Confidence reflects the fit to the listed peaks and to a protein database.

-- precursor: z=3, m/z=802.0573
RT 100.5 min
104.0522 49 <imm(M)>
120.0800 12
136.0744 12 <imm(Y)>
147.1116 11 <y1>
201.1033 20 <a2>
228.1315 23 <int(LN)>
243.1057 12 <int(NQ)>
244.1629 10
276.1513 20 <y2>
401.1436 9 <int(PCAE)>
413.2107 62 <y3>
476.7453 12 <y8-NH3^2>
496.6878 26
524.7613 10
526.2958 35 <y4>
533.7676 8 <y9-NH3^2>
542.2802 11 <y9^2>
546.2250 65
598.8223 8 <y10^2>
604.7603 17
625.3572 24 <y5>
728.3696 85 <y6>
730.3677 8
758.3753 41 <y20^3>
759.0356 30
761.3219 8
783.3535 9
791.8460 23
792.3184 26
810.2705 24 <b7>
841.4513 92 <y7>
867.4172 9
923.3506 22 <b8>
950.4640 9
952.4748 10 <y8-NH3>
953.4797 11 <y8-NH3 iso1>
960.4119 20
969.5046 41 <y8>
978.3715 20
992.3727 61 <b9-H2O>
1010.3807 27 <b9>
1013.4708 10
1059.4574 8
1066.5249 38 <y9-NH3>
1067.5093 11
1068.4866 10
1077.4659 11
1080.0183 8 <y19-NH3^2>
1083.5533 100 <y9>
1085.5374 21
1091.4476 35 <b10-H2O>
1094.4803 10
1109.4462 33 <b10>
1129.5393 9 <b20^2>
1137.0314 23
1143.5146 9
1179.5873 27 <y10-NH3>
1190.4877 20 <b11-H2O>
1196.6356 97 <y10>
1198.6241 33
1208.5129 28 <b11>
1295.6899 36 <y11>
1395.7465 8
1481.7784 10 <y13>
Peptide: MPCAEDYLSVVLNQLCVLHEK
Est. probability: 98%
PTMs: none
Formula: C105H170N26O32S3
Theoretical neutral mass: 2403.1637 Da
Matched intensity: 72%
Cleavages seen: 15 of 20
Source protein: Albumin (ALB, P02768)
Measured neutral mass: 2403.150 Da
Residues the ladder does not order: P2-Y7

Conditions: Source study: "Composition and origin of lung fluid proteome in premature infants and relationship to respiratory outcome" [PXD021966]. organism=Homo sapiens. Recorded for this sample: material: tracheal aspirate; clinical group: intubated premature infant with lung injury. The peptides result from digestion with trypsin. Fragmentation: HCD; instrument: Q Exactive.